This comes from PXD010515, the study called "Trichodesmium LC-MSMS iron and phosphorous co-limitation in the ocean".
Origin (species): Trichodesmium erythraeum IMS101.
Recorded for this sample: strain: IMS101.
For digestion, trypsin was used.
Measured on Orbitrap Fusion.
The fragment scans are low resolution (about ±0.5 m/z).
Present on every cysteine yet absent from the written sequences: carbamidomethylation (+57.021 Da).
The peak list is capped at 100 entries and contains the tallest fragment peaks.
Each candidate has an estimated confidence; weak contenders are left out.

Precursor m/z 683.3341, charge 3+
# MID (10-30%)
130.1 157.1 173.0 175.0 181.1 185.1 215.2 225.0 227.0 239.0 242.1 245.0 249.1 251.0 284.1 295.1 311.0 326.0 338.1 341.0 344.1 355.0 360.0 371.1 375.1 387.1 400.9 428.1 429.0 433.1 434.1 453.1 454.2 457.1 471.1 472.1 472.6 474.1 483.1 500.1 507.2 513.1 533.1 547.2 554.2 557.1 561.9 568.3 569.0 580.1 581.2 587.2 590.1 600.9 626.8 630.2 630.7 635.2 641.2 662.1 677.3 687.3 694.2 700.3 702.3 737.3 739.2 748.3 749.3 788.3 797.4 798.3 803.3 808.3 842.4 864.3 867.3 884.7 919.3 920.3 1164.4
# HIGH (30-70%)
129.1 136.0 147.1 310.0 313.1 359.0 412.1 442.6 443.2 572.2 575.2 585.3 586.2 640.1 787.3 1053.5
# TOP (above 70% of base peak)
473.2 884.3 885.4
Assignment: LKETLYGDEDPSQVYYK 99%
Modifications: none
Calculated mass: 2046.9786 Da
Precursor error: +0.9 ppm
Share of listed intensity explained: 32%
Bonds covered: 14 of 16
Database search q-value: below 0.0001
Protein's organism: Trichodesmium erythraeum
Identified fragments: [(147.1, "y1 +K"), (310.0, "y2 +Y"), (473.2, "y3 +Y"), (572.2, "y4 +V"), (700.3, "y5 +Q"), (787.3, "y6 +S"), (884.3, "y7 +P"), (442.6, "y7^2+"), (500.1, "y8^2+ +D"), (242.1, "b2 +LK"), (371.1, "b3 +E"), (472.1, "b4 +T"), (585.3, "b5 +L"), (748.3, "b6 +Y"), (920.3, "b8 +GD"), (1164.4, "b10 +ED"), (129.1, "y1-H2O"), (554.2, "y4-H2O"), (568.3, "b5-NH3"), (136.0, "imm Y"), (474.1, "y3 isotope")]